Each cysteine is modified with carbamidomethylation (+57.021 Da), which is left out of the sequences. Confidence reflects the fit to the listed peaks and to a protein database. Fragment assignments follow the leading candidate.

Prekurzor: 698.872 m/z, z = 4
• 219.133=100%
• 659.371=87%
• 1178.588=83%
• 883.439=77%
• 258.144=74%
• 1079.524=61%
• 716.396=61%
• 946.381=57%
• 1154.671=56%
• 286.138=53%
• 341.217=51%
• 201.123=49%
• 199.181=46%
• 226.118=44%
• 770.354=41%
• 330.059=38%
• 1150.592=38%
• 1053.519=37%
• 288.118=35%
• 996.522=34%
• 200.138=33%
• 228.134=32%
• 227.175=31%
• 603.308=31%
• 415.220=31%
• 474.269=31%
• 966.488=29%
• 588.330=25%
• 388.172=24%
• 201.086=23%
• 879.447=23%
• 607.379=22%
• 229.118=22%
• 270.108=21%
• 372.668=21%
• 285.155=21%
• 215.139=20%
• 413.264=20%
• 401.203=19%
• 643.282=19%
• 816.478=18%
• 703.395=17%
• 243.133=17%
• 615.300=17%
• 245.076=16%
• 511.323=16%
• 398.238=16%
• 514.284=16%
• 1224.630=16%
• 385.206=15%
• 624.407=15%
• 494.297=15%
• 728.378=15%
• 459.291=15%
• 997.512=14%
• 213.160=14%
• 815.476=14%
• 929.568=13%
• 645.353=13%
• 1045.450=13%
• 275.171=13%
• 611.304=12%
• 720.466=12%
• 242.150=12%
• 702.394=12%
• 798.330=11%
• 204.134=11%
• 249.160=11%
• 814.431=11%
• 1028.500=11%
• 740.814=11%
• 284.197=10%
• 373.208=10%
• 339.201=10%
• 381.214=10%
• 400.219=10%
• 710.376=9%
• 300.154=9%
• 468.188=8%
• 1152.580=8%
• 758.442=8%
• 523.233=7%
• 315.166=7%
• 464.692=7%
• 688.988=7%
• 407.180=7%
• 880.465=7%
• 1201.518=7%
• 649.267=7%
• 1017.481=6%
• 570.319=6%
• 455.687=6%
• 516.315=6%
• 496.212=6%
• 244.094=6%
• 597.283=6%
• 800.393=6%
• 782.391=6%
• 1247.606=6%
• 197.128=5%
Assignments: -
Best candidate: not identified
Measured neutral mass: 2791.459 Da

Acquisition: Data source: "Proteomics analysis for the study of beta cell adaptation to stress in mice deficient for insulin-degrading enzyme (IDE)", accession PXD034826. The biological material was derived from Mus musculus. Sample conditions: strain: NOD; material: pancreatic islets. The protease used was trypsin. Instrument of acquisition: timsTOF. Fragment peaks have been charge-reduced to 1+ wherever their charge could be determined.